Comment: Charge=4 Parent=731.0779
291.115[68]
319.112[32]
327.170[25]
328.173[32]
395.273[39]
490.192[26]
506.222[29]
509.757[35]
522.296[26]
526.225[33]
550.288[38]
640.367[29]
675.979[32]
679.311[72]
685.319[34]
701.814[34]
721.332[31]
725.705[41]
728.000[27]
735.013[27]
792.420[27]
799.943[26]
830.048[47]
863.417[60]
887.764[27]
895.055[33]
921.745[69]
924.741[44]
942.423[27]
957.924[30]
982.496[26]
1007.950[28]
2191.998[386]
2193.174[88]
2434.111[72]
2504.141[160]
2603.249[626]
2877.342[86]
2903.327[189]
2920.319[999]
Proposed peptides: {"(+57.02)-TC(+57.02)VADESHAGC(+57.02)EKSLHTLFGDELC(+57.02)K": 0.25}
Measured neutral mass: 2920.282 Da
Peak identities:
291.115[68] = a2
319.112[32] = b2
327.170[25] = n/a
328.173[32] = n/a
395.273[39] = n/a
490.192[26] = n/a
506.222[29] = n/a
509.757[35] = n/a
522.296[26] = n/a
526.225[33] = n/a
550.288[38] = n/a
640.367[29] = n/a
675.979[32] = n/a
679.311[72] = n/a
685.319[34] = b18³⁺
701.814[34] = n/a
721.332[31] = y6
725.705[41] = n/a
728.000[27] = n/a
735.013[27] = n/a
792.420[27] = n/a
799.943[26] = n/a
830.048[47] = n/a
863.417[60] = n/a
887.764[27] = n/a
895.055[33] = n/a
921.745[69] = n/a
924.741[44] = n/a
942.423[27] = n/a
957.924[30] = n/a
982.496[26] = n/a
1007.950[28] = n/a
2191.998[386] = n/a
2193.174[88] = n/a
2434.111[72] = n/a
2504.141[160] = y22
2603.249[626] = y23
2877.342[86] = n/a
2903.327[189] = n/a
2920.319[999] = n/a

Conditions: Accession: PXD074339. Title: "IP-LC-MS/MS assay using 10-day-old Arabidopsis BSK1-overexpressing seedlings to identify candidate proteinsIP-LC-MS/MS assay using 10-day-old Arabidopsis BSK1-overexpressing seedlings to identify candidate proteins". Sample source (organism): Arabidopsis thaliana. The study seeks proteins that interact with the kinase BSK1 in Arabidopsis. Sample conditions: material: seedlings; time: 10 days; extract: anti-GFP immunoprecipitation. The digest was prepared with trypsin. How were the spectra acquired? On timsTOF Pro, using CID.